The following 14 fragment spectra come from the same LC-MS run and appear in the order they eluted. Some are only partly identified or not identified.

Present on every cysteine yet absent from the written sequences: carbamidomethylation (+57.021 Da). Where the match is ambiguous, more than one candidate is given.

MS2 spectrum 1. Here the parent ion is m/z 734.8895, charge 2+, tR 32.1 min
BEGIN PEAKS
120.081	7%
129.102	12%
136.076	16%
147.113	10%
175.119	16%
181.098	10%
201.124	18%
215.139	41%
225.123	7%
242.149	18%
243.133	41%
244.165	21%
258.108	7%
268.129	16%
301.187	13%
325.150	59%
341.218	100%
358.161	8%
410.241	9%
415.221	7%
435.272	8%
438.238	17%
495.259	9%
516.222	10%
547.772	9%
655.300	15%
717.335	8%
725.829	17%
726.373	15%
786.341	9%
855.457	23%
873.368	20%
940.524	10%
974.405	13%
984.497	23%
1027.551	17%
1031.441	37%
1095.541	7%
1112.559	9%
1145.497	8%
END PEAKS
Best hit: EIIQEGTGDALPPK picked at isotope +1
Estimated confidence: very high, 99%
Competing matches: none close
Monoisotopic mass: 1466.7617 Da; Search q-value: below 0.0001
Identified fragments:
BEGIN PEAKS
120.081	7% (?)
129.102	12% (y1-18)
136.076	16% (?)
147.113	10% (y1)
175.119	16% (?)
181.098	10% (?)
201.124	18% (?)
215.139	41% (a2)
225.123	7% (b2-18)
242.149	18% (int IQ)
243.133	41% (b2)
244.165	21% (y2)
258.108	7% (int QE)
268.129	16% (?)
301.187	13% (?)
325.150	59% (?)
341.218	100% (y3)
358.161	8% (?)
410.241	9% (?)
415.221	7% (?)
435.272	8% (?)
438.238	17% (?)
495.259	9% (?)
516.222	10% (?)
547.772	9% (y11-18^2)
655.300	15% (?)
717.335	8% (?)
725.829	17% (?)
726.373	15% (?)
786.341	9% (?)
855.457	23% (y9)
873.368	20% (?)
940.524	10% (?)
974.405	13% (?)
984.497	23% (y10)
1027.551	17% (?)
1031.441	37% (?)
1095.541	7% (y11-17)
1112.559	9% (y11)
1145.497	8% (?)
END PEAKS

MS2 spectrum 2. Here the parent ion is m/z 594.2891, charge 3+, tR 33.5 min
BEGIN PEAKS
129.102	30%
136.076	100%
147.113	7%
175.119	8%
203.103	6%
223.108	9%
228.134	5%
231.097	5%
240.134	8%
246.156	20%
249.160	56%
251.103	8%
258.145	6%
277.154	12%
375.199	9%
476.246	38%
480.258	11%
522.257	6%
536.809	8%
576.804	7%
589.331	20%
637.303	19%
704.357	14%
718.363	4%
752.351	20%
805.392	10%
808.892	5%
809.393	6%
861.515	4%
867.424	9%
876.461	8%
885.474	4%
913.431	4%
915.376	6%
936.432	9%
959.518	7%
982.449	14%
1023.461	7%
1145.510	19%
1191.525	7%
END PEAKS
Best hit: YLTEKYDYDITEAR picked at isotope +1
Estimated confidence: very high, 99%
Competing matches: none close
Monoisotopic mass: 1778.8363 Da; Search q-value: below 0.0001
Identified fragments:
BEGIN PEAKS
129.102	30% (?)
136.076	100% (immonium Y)
147.113	7% (?)
175.119	8% (y1)
203.103	6% (int TE-28)
223.108	9% (?)
228.134	5% (?)
231.097	5% (int TE)
240.134	8% (int EK-18)
246.156	20% (y2)
249.160	56% (a2)
251.103	8% (?)
258.145	6% (int EK)
277.154	12% (b2)
375.199	9% (y3)
476.246	38% (y4)
480.258	11% (?)
522.257	6% (int TEKY)
536.809	8% (?)
576.804	7% (?)
589.331	20% (y5)
637.303	19% (y10^2)
704.357	14% (y6)
718.363	4% (?)
752.351	20% (y12^2)
805.392	10% (?)
808.892	5% (y13^2)
809.393	6% (y13^2 13C)
861.515	4% (?)
867.424	9% (y7)
876.461	8% (?)
885.474	4% (?)
913.431	4% (b7)
915.376	6% (?)
936.432	9% (?)
959.518	7% (?)
982.449	14% (y8)
1023.461	7% (?)
1145.510	19% (y9)
1191.525	7% (b9)
END PEAKS

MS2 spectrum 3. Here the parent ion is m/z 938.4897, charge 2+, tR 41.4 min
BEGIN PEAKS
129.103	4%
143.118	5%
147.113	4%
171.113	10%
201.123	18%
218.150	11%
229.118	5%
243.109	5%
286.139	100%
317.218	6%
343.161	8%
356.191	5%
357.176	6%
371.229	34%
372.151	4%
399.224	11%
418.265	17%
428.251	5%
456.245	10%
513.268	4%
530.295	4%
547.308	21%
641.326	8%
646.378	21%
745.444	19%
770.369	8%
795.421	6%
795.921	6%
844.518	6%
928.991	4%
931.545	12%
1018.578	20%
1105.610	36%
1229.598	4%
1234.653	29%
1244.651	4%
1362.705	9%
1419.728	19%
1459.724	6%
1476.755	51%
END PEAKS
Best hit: VADIGGQESSSVVVETVAK picked at isotope +1
Estimated confidence: very high, 99%
Competing matches: none close
Monoisotopic mass: 1873.9633 Da; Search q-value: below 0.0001
Identified fragments:
BEGIN PEAKS
129.103	4% (y1-18)
143.118	5% (a2)
147.113	4% (y1)
171.113	10% (b2)
201.123	18% (y2-17)
218.150	11% (y2)
229.118	5% (int DI)
243.109	5% (int GGQ)
286.139	100% (b3)
317.218	6% (y3)
343.161	8% (int DIGG)
356.191	5% (int IGGQ)
357.176	6% (int ADIG)
371.229	34% (a4)
372.151	4% (int GGQE)
399.224	11% (b4)
418.265	17% (y4)
428.251	5% (a5)
456.245	10% (b5)
513.268	4% (b6)
530.295	4% (?)
547.308	21% (y5)
641.326	8% (b7)
646.378	21% (y6)
745.444	19% (y7)
770.369	8% (b8)
795.421	6% (y16^2)
795.921	6% (y16^2 13C)
844.518	6% (y8)
928.991	4% (precursor-18^2)
931.545	12% (y9)
1018.578	20% (y10)
1105.610	36% (y11)
1229.598	4% (b13)
1234.653	29% (y12)
1244.651	4% (?)
1362.705	9% (y13)
1419.728	19% (y14)
1459.724	6% (y15-17)
1476.755	51% (y15)
END PEAKS

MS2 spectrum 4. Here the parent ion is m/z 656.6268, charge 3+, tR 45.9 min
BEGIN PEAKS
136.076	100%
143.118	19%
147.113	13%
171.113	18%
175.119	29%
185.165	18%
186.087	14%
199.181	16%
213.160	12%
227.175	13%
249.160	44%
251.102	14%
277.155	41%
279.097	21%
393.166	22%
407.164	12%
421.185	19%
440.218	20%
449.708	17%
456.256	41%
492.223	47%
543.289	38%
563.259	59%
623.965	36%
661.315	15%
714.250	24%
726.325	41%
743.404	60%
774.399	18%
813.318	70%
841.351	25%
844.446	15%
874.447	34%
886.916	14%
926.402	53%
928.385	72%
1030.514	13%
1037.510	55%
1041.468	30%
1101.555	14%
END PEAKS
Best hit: TDMDHNVIISDYAAMDR picked at isotope +1
Estimated confidence: very high, 99%
Competing matches: none close
Monoisotopic mass: 1965.8561 Da; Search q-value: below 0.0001
Identified fragments:
BEGIN PEAKS
136.076	100% (immonium Y)
143.118	19% (?)
147.113	13% (?)
171.113	18% (?)
175.119	29% (y1)
185.165	18% (int VI-28)
186.087	14% (?)
199.181	16% (int II-28)
213.160	12% (int VI)
227.175	13% (int II)
249.160	44% (?)
251.102	14% (int DY-28)
277.155	41% (?)
279.097	21% (int DY)
393.166	22% (?)
407.164	12% (b7^2)
421.185	19% (y3)
440.218	20% (?)
449.708	17% (?)
456.256	41% (?)
492.223	47% (y4)
543.289	38% (?)
563.259	59% (y5)
623.965	36% (?)
661.315	15% (?)
714.250	24% (b6)
726.325	41% (y6)
743.404	60% (?)
774.399	18% (?)
813.318	70% (b7)
841.351	25% (y7)
844.446	15% (?)
874.447	34% (?)
886.916	14% (?)
926.402	53% (b8)
928.385	72% (y8)
1030.514	13% (?)
1037.510	55% (?)
1041.468	30% (y9)
1101.555	14% (?)
END PEAKS

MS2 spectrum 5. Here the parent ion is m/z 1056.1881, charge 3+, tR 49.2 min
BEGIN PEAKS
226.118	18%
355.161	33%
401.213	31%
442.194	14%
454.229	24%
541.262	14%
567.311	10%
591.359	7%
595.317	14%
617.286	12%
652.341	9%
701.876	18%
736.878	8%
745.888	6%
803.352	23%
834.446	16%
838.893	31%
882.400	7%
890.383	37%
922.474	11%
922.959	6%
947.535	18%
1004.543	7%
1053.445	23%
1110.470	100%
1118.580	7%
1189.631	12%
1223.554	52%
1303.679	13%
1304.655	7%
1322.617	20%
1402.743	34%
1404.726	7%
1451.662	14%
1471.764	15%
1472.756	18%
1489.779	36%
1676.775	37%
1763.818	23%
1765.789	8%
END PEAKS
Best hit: IVVHAANELGNANVSPQEVIGYSGESEPER picked at isotope +1
Estimated confidence: very high, 99%
Competing matches: none close
Monoisotopic mass: 3164.5374 Da; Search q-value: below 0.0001
Identified fragments:
BEGIN PEAKS
226.118	18% (int PQ)
355.161	33% (int PQE)
401.213	31% (y3)
442.194	14% (int SPQE)
454.229	24% (int PQEV)
541.262	14% (?)
567.311	10% (int PQEVI)
591.359	7% (b6)
595.317	14% (b12^2)
617.286	12% (y5)
652.341	9% (b13^2)
701.876	18% (b14^2)
736.878	8% (b15-17^2)
745.888	6% (?)
803.352	23% (y7)
834.446	16% (b8)
838.893	31% (y15^2)
882.400	7% (y16^2)
890.383	37% (y8)
922.474	11% (b18^2)
922.959	6% (?)
947.535	18% (b9)
1004.543	7% (b10)
1053.445	23% (y9)
1110.470	100% (y10)
1118.580	7% (b11)
1189.631	12% (b12)
1223.554	52% (y11)
1303.679	13% (b13)
1304.655	7% (?)
1322.617	20% (y12)
1402.743	34% (b14)
1404.726	7% (?)
1451.662	14% (y13)
1471.764	15% (b15-18)
1472.756	18% (b15-17)
1489.779	36% (b15)
1676.775	37% (y15)
1763.818	23% (y16)
1765.789	8% (?)
END PEAKS

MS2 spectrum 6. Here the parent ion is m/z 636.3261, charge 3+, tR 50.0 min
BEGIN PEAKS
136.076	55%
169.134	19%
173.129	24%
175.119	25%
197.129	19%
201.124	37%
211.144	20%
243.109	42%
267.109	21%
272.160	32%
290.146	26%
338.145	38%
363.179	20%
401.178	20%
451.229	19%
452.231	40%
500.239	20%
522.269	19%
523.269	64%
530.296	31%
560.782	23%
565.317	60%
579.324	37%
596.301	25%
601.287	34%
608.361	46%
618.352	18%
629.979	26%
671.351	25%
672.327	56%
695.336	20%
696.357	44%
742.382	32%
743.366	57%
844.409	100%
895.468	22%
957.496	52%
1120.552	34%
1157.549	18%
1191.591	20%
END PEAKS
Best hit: ASNQLSLAYLTAATHGMR picked at isotope +2
Estimated confidence: very high, 98%
Competing matches: none close
Monoisotopic mass: 1903.9574 Da; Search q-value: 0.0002
Identified fragments:
BEGIN PEAKS
136.076	55% (immonium Y)
169.134	19% (?)
173.129	24% (int LS-28)
175.119	25% (y1)
197.129	19% (?)
201.124	37% (int LS)
211.144	20% (?)
243.109	42% (int NQ)
267.109	21% (?)
272.160	32% (int SLA)
290.146	26% (?)
338.145	38% (?)
363.179	20% (y3)
401.178	20% (b4)
451.229	19% (?)
452.231	40% (?)
500.239	20% (y4)
522.269	19% (?)
523.269	64% (?)
530.296	31% (?)
560.782	23% (y10^2)
565.317	60% (?)
579.324	37% (?)
596.301	25% (y11^2)
601.287	34% (b6)
608.361	46% (?)
618.352	18% (?)
629.979	26% (precursor-17^3)
671.351	25% (?)
672.327	56% (y6)
695.336	20% (?)
696.357	44% (y13^2)
742.382	32% (?)
743.366	57% (y7)
844.409	100% (y8)
895.468	22% (?)
957.496	52% (y9)
1120.552	34% (y10)
1157.549	18% (?)
1191.591	20% (y11)
END PEAKS

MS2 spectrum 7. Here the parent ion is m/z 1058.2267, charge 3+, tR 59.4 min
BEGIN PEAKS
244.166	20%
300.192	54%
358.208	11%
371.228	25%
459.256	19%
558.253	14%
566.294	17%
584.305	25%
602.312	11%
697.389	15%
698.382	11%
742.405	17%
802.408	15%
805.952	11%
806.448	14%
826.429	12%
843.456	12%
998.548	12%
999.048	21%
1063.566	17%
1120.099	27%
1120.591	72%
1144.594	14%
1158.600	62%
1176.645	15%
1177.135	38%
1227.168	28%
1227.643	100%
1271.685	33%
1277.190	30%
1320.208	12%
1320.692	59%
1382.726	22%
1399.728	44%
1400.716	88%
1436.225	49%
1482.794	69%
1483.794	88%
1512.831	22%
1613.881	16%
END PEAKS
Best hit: SVIACSVTIN[+0.9840]EGSQLKPQIQTIQQEIER picked at isotope +2
Estimated confidence: low, 45%
Competing matches: SVIACSVTINEGSQ[+0.9840]LKPQIQTIQQEIER picked at isotope +2 [very low, 30%]; SVIACSVTINEGSQLKPQ[+0.9840]IQTIQQEIER picked at isotope +2 [very low, 15%]
Identified fragments (first sequence):
BEGIN PEAKS
244.166	20% (?)
300.192	54% (b3)
358.208	11% (?)
371.228	25% (b4)
459.256	19% (?)
558.253	14% (?)
566.294	17% (?)
584.305	25% (?)
602.312	11% (?)
697.389	15% (?)
698.382	11% (?)
742.405	17% (?)
802.408	15% (y6)
805.952	11% (y13^2)
806.448	14% (y13^2 13C)
826.429	12% (?)
843.456	12% (?)
998.548	12% (y17^2)
999.048	21% (y17^2 13C)
1063.566	17% (?)
1120.099	27% (?)
1120.591	72% (y19^2)
1144.594	14% (y9)
1158.600	62% (?)
1176.645	15% (?)
1177.135	38% (y20^2)
1227.168	28% (?)
1227.643	100% (y21^2)
1271.685	33% (?)
1277.190	30% (y22^2)
1320.208	12% (?)
1320.692	59% (y23^2)
1382.726	22% (?)
1399.728	44% (?)
1400.716	88% (y24^2)
1436.225	49% (y25^2)
1482.794	69% (y12)
1483.794	88% (y26-18^2)
1512.831	22% (?)
1613.881	16% (?)
END PEAKS

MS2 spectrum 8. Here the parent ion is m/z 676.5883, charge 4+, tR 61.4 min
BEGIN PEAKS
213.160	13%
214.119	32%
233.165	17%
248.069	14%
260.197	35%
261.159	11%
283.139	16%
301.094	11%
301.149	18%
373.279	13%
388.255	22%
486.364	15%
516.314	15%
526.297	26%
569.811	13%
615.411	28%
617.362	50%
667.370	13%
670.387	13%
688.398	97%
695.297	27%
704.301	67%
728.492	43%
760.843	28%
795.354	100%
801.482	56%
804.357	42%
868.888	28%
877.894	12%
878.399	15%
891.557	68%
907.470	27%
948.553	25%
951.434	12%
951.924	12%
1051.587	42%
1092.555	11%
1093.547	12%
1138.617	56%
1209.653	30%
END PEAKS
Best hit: LQDGAHHMVDSSELSFFLATQGAIK picked at isotope +1
Estimated confidence: high, 90%
Competing matches: none close
Monoisotopic mass: 2701.3170 Da; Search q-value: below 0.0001
Identified fragments:
BEGIN PEAKS
213.160	13% (?)
214.119	32% (?)
233.165	17% (int FL-28)
248.069	14% (?)
260.197	35% (y2)
261.159	11% (int FL)
283.139	16% (int ATQ-18)
301.094	11% (?)
301.149	18% (int ATQ)
373.279	13% (?)
388.255	22% (y4)
486.364	15% (?)
516.314	15% (y5)
526.297	26% (?)
569.811	13% (?)
615.411	28% (?)
617.362	50% (y6)
667.370	13% (?)
670.387	13% (y7-18)
688.398	97% (y7)
695.297	27% (b13-18^2)
704.301	67% (b13^2)
728.492	43% (?)
760.843	28% (b14^2)
795.354	100% (b15-18^2)
801.482	56% (y8)
804.357	42% (b15^2)
868.888	28% (b16-18^2)
877.894	12% (b16^2)
878.399	15% (b16^2 13C)
891.557	68% (?)
907.470	27% (?)
948.553	25% (y9)
951.434	12% (b17^2)
951.924	12% (?)
1051.587	42% (?)
1092.555	11% (?)
1093.547	12% (?)
1138.617	56% (?)
1209.653	30% (?)
END PEAKS

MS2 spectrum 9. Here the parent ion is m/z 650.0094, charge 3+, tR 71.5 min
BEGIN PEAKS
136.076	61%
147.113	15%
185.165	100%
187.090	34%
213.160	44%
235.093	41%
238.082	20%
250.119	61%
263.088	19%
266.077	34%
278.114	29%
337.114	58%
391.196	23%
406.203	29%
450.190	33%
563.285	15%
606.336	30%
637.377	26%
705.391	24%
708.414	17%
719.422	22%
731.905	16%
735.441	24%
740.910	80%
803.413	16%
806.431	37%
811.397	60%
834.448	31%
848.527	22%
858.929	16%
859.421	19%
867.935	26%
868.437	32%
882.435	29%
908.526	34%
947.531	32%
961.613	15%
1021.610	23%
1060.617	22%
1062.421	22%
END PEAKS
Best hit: IVEYMNHLIDLGVAGFR picked at isotope +1
Estimated confidence: high, 90%
Competing matches: none close
Monoisotopic mass: 1946.0084 Da; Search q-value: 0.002
Identified fragments:
BEGIN PEAKS
136.076	61% (immonium Y)
147.113	15% (?)
185.165	100% (a2)
187.090	34% (?)
213.160	44% (b2)
235.093	41% (?)
238.082	20% (?)
250.119	61% (?)
263.088	19% (?)
266.077	34% (?)
278.114	29% (?)
337.114	58% (?)
391.196	23% (?)
406.203	29% (?)
450.190	33% (?)
563.285	15% (?)
606.336	30% (y6)
637.377	26% (?)
705.391	24% (?)
708.414	17% (?)
719.422	22% (y7)
731.905	16% (?)
735.441	24% (?)
740.910	80% (?)
803.413	16% (y14^2)
806.431	37% (?)
811.397	60% (?)
834.448	31% (y8)
848.527	22% (?)
858.929	16% (y15-18^2)
859.421	19% (y15-17^2)
867.935	26% (y15^2)
868.437	32% (y15^2 13C)
882.435	29% (?)
908.526	34% (?)
947.531	32% (y9)
961.613	15% (?)
1021.610	23% (?)
1060.617	22% (y10)
1062.421	22% (?)
END PEAKS

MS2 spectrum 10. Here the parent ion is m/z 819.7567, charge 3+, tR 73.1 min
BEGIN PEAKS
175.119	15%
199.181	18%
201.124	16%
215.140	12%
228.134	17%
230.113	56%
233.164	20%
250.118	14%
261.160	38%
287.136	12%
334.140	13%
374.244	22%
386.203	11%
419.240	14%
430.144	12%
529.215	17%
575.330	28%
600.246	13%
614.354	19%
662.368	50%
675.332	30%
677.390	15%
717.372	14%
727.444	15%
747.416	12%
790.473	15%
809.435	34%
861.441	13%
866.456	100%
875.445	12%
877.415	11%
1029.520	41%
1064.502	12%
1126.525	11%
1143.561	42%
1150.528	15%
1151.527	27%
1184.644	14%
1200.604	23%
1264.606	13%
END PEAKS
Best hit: TKDIGVISAEDALNYGFSGVMLR picked at isotope +1
Estimated confidence: very high, 99%
Competing matches: none close
Monoisotopic mass: 2455.2417 Da; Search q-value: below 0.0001
Identified fragments:
BEGIN PEAKS
175.119	15% (y1)
199.181	18% (?)
201.124	16% (int IS)
215.140	12% (?)
228.134	17% (int LN)
230.113	56% (?)
233.164	20% (?)
250.118	14% (?)
261.160	38% (?)
287.136	12% (?)
334.140	13% (?)
374.244	22% (?)
386.203	11% (?)
419.240	14% (y3)
430.144	12% (?)
529.215	17% (?)
575.330	28% (y5)
600.246	13% (?)
614.354	19% (b6)
662.368	50% (y6)
675.332	30% (?)
677.390	15% (?)
717.372	14% (?)
727.444	15% (b7)
747.416	12% (?)
790.473	15% (?)
809.435	34% (y7)
861.441	13% (?)
866.456	100% (y8)
875.445	12% (?)
877.415	11% (?)
1029.520	41% (y9)
1064.502	12% (?)
1126.525	11% (y10-17)
1143.561	42% (y10)
1150.528	15% (?)
1151.527	27% (?)
1184.644	14% (?)
1200.604	23% (b12)
1264.606	13% (?)
END PEAKS

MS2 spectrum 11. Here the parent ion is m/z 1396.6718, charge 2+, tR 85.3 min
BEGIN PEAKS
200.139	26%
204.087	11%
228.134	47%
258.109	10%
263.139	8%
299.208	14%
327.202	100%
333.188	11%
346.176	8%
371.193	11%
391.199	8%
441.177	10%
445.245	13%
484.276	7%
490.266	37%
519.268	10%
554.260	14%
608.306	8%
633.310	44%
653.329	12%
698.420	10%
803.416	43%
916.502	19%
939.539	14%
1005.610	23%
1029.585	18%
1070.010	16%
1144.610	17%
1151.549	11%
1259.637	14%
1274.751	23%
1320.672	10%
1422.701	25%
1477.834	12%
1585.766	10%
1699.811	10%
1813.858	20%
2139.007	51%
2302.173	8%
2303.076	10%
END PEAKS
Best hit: NLVYYPDINNYYDDLLGINWSAR picked at isotope +1
Estimated confidence: very high, 99%
Competing matches: none close
Monoisotopic mass: 2790.3289 Da; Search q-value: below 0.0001
Identified fragments:
BEGIN PEAKS
200.139	26% (a2)
204.087	11% (?)
228.134	47% (b2)
258.109	10% (?)
263.139	8% (int VY)
299.208	14% (a3)
327.202	100% (b3)
333.188	11% (y3)
346.176	8% (?)
371.193	11% (?)
391.199	8% (?)
441.177	10% (int NYY)
445.245	13% (?)
484.276	7% (?)
490.266	37% (b4)
519.268	10% (y4)
554.260	14% (int PDINN)
608.306	8% (?)
633.310	44% (y5)
653.329	12% (b5)
698.420	10% (?)
803.416	43% (y7)
916.502	19% (y8)
939.539	14% (?)
1005.610	23% (?)
1029.585	18% (y9)
1070.010	16% (y18^2)
1144.610	17% (y10)
1151.549	11% (y19^2)
1259.637	14% (y11)
1274.751	23% (?)
1320.672	10% (?)
1422.701	25% (y12)
1477.834	12% (?)
1585.766	10% (y13)
1699.811	10% (y14)
1813.858	20% (y15)
2139.007	51% (y18)
2302.173	8% (?)
2303.076	10% (?)
END PEAKS

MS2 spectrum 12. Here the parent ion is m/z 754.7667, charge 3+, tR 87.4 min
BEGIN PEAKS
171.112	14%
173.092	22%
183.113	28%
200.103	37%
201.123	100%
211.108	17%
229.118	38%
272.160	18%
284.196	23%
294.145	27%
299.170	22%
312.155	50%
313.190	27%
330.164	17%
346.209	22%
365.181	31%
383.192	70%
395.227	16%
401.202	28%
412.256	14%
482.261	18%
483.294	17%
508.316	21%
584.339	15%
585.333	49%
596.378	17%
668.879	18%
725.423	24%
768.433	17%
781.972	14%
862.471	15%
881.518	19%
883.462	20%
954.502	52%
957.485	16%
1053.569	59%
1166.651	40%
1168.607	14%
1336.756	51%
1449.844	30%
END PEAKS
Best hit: EVTAVAQIIGLIVADTHAIAQK picked at isotope +1
Estimated confidence: very high, 99%
Competing matches: none close
Monoisotopic mass: 2260.2791 Da; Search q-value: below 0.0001
Identified fragments:
BEGIN PEAKS
171.112	14% (int AV)
173.092	22% (int TA)
183.113	28% (?)
200.103	37% (int AQ)
201.123	100% (a2)
211.108	17% (b2-18)
229.118	38% (b2)
272.160	18% (int VTA)
284.196	23% (int IIG)
294.145	27% (?)
299.170	22% (int VAQ)
312.155	50% (b3-18)
313.190	27% (?)
330.164	17% (b3)
346.209	22% (y3)
365.181	31% (?)
383.192	70% (b4-18)
395.227	16% (?)
401.202	28% (b4)
412.256	14% (int VAQI)
482.261	18% (b5-18)
483.294	17% (?)
508.316	21% (?)
584.339	15% (?)
585.333	49% (?)
596.378	17% (?)
668.879	18% (y13^2)
725.423	24% (y14^2)
768.433	17% (y7)
781.972	14% (y15^2)
862.471	15% (?)
881.518	19% (y17^2)
883.462	20% (y8)
954.502	52% (y9)
957.485	16% (?)
1053.569	59% (y10)
1166.651	40% (y11)
1168.607	14% (?)
1336.756	51% (y13)
1449.844	30% (y14)
END PEAKS

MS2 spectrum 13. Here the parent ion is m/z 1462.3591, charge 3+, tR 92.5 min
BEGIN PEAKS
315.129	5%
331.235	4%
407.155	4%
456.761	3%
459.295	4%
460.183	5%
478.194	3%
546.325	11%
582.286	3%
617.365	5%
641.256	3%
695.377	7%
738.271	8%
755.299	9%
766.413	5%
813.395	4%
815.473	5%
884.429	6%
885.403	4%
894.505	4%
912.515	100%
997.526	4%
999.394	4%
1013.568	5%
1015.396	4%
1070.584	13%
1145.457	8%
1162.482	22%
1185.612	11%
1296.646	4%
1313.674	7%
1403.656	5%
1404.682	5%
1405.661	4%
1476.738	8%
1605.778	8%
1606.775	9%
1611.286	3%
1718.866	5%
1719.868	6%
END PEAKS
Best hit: EGQYYNPYFPGGAISMAQALYNEVIEYQDGTPPTASQIAK picked at isotope +3
Estimated confidence: low, 40%
Competing matches: EGQYYNPYFPGGAISMAQALYN[+0.9840]EVIEYQDGTPPTASQIAK picked at isotope +2 [low, 40%]; EGQYYNPYFPGGAISMAQ[+0.9840]ALYNEVIEYQDGTPPTASQIAK picked at isotope +2 [very low, 10%]
Either deamidation, or the instrument picked a heavier isotope.
Identified fragments (first sequence):
BEGIN PEAKS
315.129	5% (b3)
331.235	4% (y3)
407.155	4% (int YNE)
456.761	3% (y9^2)
459.295	4% (y4)
460.183	5% (b4-18)
478.194	3% (b4)
546.325	11% (y5)
582.286	3% (int PPTASQ)
617.365	5% (y6)
641.256	3% (b5)
695.377	7% (?)
738.271	8% (b6-17)
755.299	9% (b6)
766.413	5% (?)
813.395	4% (?)
815.473	5% (y8)
884.429	6% (?)
885.403	4% (?)
894.505	4% (y9-18)
912.515	100% (y9)
997.526	4% (?)
999.394	4% (?)
1013.568	5% (y10)
1015.396	4% (?)
1070.584	13% (y11)
1145.457	8% (b9-17)
1162.482	22% (b9)
1185.612	11% (y12)
1296.646	4% (y13-17)
1313.674	7% (y13)
1403.656	5% (?)
1404.682	5% (y26-17^2)
1405.661	4% (?)
1476.738	8% (y14)
1605.778	8% (y15)
1606.775	9% (y15 13C)
1611.286	3% (?)
1718.866	5% (y16)
1719.868	6% (y16 13C)
END PEAKS

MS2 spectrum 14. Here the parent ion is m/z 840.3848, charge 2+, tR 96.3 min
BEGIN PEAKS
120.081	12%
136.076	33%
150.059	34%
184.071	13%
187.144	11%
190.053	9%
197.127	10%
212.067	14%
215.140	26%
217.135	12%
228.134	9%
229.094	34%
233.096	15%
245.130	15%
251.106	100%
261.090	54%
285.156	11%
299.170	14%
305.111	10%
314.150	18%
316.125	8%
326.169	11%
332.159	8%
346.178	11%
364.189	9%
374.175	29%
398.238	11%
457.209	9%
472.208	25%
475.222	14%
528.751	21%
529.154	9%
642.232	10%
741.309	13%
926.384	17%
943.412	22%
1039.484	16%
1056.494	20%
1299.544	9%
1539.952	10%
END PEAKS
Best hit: NNSN[+0.9840]DIVNAIMELTM
Estimated confidence: high, 95%
Competing matches: none close
Monoisotopic mass: 1678.7542 Da; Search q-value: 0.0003
Identified fragments:
BEGIN PEAKS
120.081	12% (?)
136.076	33% (?)
150.059	34% (y1)
184.071	13% (?)
187.144	11% (int LT-28)
190.053	9% (?)
197.127	10% (int LT-18)
212.067	14% (b2-17)
215.140	26% (int LT)
217.135	12% (?)
228.134	9% (?)
229.094	34% (b2)
233.096	15% (y2-18)
245.130	15% (int IM)
251.106	100% (y2)
261.090	54% (int ME)
285.156	11% (int VNA)
299.170	14% (int NAI)
305.111	10% (?)
314.150	18% (?)
316.125	8% (b3)
326.169	11% (?)
332.159	8% (?)
346.178	11% (y3-18)
364.189	9% (y3)
374.175	29% (int IME)
398.238	11% (int IVNA)
457.209	9% (?)
472.208	25% (?)
475.222	14% (y4-18)
528.751	21% (?)
529.154	9% (b5-17)
642.232	10% (b6-17)
741.309	13% (b7-17)
926.384	17% (b9-17)
943.412	22% (b9)
1039.484	16% (?)
1056.494	20% (b10)
1299.544	9% (b12-17)
1539.952	10% (?)
END PEAKS

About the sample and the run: The biological material was derived from Psylliodes chrysocephalus. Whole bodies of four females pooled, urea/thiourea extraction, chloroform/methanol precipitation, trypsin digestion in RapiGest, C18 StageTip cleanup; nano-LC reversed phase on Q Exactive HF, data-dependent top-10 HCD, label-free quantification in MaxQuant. The sample: material: whole body, adult females (pool of 4). The proteins underwent trypsin digestion. The spectra were recorded with HCD fragmentation.